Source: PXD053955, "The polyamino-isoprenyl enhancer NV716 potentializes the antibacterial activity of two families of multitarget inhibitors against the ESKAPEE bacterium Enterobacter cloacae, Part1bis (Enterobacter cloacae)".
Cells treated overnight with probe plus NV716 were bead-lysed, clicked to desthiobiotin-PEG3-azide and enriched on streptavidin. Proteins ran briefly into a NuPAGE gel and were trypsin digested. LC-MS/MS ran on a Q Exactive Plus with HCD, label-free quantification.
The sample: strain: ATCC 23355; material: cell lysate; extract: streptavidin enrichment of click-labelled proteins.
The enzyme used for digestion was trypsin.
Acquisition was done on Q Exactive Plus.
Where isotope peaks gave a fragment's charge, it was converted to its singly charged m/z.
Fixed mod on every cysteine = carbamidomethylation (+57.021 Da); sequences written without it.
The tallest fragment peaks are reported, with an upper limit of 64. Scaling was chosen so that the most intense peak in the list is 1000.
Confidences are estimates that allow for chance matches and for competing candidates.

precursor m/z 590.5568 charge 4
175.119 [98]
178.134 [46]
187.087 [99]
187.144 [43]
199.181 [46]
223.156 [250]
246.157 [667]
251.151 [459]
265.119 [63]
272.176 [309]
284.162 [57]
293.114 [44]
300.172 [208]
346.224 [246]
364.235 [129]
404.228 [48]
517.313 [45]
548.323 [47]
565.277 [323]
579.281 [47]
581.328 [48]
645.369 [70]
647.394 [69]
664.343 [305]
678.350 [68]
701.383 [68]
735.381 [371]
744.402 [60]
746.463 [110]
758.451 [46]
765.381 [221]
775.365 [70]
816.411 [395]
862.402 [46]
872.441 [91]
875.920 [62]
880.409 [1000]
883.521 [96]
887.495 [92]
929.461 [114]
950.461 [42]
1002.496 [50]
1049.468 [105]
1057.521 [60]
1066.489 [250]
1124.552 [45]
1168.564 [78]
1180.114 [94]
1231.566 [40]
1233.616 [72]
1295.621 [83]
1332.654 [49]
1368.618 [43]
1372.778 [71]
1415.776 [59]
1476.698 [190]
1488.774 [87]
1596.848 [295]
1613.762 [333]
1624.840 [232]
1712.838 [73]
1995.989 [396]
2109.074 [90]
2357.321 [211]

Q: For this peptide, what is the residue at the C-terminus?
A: R, arginine.

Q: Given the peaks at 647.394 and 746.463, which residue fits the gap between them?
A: Observed difference: 99.069. Matching residue: valine (V). Residue mass: 99.068.

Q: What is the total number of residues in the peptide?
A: Residue count: 21.

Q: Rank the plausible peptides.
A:
* HLLPSVVHYQQQGHAVGFDAR | 99%

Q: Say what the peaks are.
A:
246.157 y2
251.151 b2
1995.989 y18
735.381 y7
1613.762 y14
565.277 y5
664.343 y6
1596.848 a14
223.156 a2
346.224 b3-H2O
1624.840 b14
1476.698 y13
364.235 b3
929.461 y9
746.463 b7
175.119 y1
883.521 b8
1180.114 parent^2
872.441 y8
2109.074 y19
1295.621 y12-H2O
1168.564 y11-NH3
1712.838 y15
647.394 b6
744.402 b13^2
1057.521 y10
284.162 internal-PSV
548.323 b5

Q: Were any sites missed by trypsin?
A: There are none.

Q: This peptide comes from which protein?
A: Chaperone protein HscA (hscA, A0ABD0BPP7), residues 51 to 71; number of other genes with the same peptide: 1.

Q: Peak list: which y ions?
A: y1, y2, y5, y6, y7, y8, y9, y10, y13, y14, y15, y18 and y19.